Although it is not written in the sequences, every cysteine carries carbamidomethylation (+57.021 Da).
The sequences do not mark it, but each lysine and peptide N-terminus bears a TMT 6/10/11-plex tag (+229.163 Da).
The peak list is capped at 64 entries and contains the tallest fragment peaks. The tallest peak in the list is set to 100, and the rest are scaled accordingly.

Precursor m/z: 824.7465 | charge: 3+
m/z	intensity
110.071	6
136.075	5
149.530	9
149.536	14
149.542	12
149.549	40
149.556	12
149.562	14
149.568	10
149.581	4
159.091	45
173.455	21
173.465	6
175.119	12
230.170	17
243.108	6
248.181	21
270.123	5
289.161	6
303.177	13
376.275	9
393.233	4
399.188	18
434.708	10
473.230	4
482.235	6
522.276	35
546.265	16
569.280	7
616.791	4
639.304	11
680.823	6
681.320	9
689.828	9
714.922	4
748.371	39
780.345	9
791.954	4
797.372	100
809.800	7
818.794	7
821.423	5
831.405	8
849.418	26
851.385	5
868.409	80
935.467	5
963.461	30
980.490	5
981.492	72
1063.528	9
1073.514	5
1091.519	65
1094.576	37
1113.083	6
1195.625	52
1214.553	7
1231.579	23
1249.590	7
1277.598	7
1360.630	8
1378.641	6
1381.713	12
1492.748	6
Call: YEPETNQWTLIAPMHEQR - firm, 99%
Mods: only the fixed ones; Elemental formula: C107[13C]4H167N28[15N]O33S; Error: +2.8 ppm; Matched intensity: 71%; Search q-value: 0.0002; Protein match: Kelch-like protein 10 (KLHL10, Q6JEL2); Position in protein: 406-423; Species: Homo sapiens; Observed mass: 2471.218 Da; Order not shown by the fragments: P3-E4, P13-M14, H15-E16
Assigned peaks:
110.071	6	imm H
136.075	5	imm Y
149.530	9	n/a
149.536	14	n/a
149.542	12	n/a
149.549	40	n/a
149.556	12	n/a
149.562	14	n/a
149.568	10	n/a
149.581	4	n/a
159.091	45	imm W
173.455	21	n/a
173.465	6	n/a
175.119	12	y1
230.170	17	cleaved tag
243.108	6	NQ internal
248.181	21	n/a
270.123	5	n/a
289.161	6	n/a
303.177	13	y2
376.275	9	n/a
393.233	4	b1
399.188	18	y6++
434.708	10	y7++
473.230	4	n/a
482.235	6	n/a
522.276	35	b2
546.265	16	n/a
569.280	7	y4
616.791	4	n/a
639.304	11	n/a
680.823	6	n/a
681.320	9	n/a
689.828	9	n/a
714.922	4	n/a
748.371	39	b4
780.345	9	y6-NH3
791.954	4	n/a
797.372	100	y6
809.800	7	n/a
818.794	7	n/a
821.423	5	a5
831.405	8	b5-H2O
849.418	26	b5
851.385	5	y7-NH3
868.409	80	y7
935.467	5	a6
963.461	30	b6
980.490	5	n/a
981.492	72	y8
1063.528	9	a7
1073.514	5	b7-H2O
1091.519	65	b7
1094.576	37	y9
1113.083	6	n/a
1195.625	52	y10
1214.553	7	n/a
1231.579	23	n/a
1249.590	7	n/a
1277.598	7	b8
1360.630	8	b9-H2O
1378.641	6	b9
1381.713	12	y11
1492.748	6	y12-NH3

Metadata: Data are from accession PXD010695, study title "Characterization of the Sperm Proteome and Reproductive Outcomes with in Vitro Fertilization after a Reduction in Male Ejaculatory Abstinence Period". Sample source (organism): Homo sapiens. Recorded for this sample: material: sperm from semen; clinical group: normal. Protease: trypsin. Fragment spectra were generated by HCD and measured on Orbitrap Fusion.